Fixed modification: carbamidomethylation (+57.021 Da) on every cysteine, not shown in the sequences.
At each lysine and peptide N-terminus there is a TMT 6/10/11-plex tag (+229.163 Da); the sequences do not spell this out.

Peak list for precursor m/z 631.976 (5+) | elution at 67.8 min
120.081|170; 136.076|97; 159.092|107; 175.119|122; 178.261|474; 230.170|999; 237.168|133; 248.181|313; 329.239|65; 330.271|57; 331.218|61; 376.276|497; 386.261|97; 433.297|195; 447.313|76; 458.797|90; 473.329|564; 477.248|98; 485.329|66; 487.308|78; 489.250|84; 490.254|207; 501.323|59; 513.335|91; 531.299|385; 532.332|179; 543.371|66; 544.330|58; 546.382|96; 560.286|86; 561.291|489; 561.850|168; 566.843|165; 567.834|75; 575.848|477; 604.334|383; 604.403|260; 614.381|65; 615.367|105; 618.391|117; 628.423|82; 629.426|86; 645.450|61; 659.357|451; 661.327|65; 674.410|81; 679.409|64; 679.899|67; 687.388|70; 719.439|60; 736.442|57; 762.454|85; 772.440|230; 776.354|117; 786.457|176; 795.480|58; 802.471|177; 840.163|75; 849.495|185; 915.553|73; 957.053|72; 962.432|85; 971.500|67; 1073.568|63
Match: TVGGDLVEKVDLIDKFEHPK (prob. 0.99)
Modifications: only the fixed ones; Molecular formula: C133[13C]16H243N29[15N]4O40; Explained intensity: 38%; Backbone bonds with an ion: 15 of 19; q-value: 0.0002; Protein: Phenylalanine--tRNA ligase, mitochondrial (I79_003078, G3GZ27); Location: 387-406; Observed mass: 3154.844 Da
Peak labels:
376.276  y1
473.329  y2
237.168  y2²⁺
679.899  y7²⁺
736.442  y8²⁺
719.439  y12³⁺
762.454  y13³⁺
795.480  y14³⁺
331.218  b1
487.308  b3
544.330  b4
659.357  b5
772.440  b6
679.409  b9²⁺
786.457  b11²⁺
957.053  b14²⁺
849.495  b17³⁺
120.081  Imm-F
230.170  tag ion

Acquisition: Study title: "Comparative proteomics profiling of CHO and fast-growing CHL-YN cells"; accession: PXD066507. Material from Cricetulus griseus was analysed. Conditions of this sample: tmt channels: CHO-K1-IgG cells, CHL-YN-IgG cells, lung tissue (triplicates); fraction: 12. Digestion: trypsin. Fragmentation was carried out by HCD, with Orbitrap Fusion Lumos as the instrument.